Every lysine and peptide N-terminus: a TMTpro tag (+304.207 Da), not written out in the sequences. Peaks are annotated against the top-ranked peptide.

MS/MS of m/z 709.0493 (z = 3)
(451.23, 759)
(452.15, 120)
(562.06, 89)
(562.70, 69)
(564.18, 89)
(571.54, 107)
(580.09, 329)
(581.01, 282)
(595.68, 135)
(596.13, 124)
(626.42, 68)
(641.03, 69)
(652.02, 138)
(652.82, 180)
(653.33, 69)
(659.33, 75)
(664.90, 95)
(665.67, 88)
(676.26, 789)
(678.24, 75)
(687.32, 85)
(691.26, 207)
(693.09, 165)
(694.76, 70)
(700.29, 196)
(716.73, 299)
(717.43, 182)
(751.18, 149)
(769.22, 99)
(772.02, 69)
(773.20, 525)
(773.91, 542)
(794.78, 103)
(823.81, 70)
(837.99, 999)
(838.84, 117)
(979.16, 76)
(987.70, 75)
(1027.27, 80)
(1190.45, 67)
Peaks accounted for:
451.23 y1 +K
580.09 y2 +E
693.09 y3 +L
751.18 b4
1027.27 b6 +FE
1190.45 b7 +Y
595.68 b7^2+
652.02 b8^2+ +L
716.73 b9^2+ +E
773.20 b10^2+ +L
837.99 b11^2+ +E
676.26 y3-17
Sequence: M[Oxidation]GIEFEYLELEK
Chance of being right: 99%
Close rivals: none
Elemental formula: C85[13C]14H155N15[15N]4O29S
Mass error: -2.3 ppm
Share of listed intensity explained: 56%
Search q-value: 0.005
Neutral mass: 2124.126 Da
Order not fixed by the main ion series: M1-E4, F5-E6

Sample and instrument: Origin (species): Bacillus phage SPO1. The sample: material: phage-infected cell lysate; extract: soluble protein after heat treatment (PISA); multiplexed conditions: buffer control, 3′3′-cGAMP 200 µM, 3′3′-cGG 200 µM; heat gradient 48–58 °C. The protease used was trypsin. Fragmentation by CID; spectra measured on Orbitrap Eclipse. Fragments were measured at unit resolution, so match them within 0.5 m/z.